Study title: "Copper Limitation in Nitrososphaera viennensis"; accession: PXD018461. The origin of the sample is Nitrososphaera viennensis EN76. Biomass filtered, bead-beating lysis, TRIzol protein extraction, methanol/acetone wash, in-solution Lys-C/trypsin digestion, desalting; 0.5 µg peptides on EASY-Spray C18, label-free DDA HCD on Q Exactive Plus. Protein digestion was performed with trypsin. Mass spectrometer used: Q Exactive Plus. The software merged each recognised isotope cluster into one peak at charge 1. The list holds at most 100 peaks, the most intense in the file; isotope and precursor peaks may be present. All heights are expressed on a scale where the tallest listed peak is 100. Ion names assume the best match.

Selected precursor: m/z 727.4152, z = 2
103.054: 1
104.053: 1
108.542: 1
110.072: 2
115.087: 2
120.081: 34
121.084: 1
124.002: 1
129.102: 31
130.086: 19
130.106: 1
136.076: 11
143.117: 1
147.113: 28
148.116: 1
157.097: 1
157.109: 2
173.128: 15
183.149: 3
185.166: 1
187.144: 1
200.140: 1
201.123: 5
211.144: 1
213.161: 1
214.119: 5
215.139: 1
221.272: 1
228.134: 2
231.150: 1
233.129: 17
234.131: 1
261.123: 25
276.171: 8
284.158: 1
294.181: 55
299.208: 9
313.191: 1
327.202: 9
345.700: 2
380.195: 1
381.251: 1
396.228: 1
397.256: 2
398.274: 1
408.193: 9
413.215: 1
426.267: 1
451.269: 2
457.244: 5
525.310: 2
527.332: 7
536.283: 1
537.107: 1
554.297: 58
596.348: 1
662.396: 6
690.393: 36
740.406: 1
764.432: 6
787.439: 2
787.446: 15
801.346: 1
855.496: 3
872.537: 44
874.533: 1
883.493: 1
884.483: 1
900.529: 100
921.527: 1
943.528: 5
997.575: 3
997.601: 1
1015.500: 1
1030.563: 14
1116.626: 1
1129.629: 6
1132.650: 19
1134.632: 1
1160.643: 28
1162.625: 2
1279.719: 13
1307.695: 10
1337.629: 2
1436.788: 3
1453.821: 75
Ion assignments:
  120.081 immonium F
  121.084 immonium F 13C
  129.102 y1-H2O
  130.086 y1-NH3
  130.106 y1-H2O 13C
  136.076 immonium Y
  147.113 y1
  148.116 y1 13C
  157.097 int GV
  173.128 int VT-CO
  183.149 int PL-CO
  187.144 int TL-CO
  201.123 int VT
  211.144 int PL
  215.139 int TL
  233.129 int YP-CO
  234.131 int YP-CO 13C
  261.123 int YP
  276.171 y2-H2O
  294.181 y2
  345.700 b6²⁺
  408.193 int PYF
  457.244 y3
  527.332 b5
  536.283 y4-H2O
  554.297 y4
  662.396 a6
  690.393 b6
  764.432 y6
  787.446 b7
  872.537 a8
  900.529 b8
  997.575 b9
  1132.650 a10
  1160.643 b10
  1279.719 y11-H2O
  1453.821 parent
Match: RGVTLYPLPYFK [99%]
Chemical formula: C72H108N16O16 | Theoretical neutral mass: 1452.8129 Da | Intensity explained: 86% | Species: Nitrososphaera viennensis | Order taken from the database: R1-L5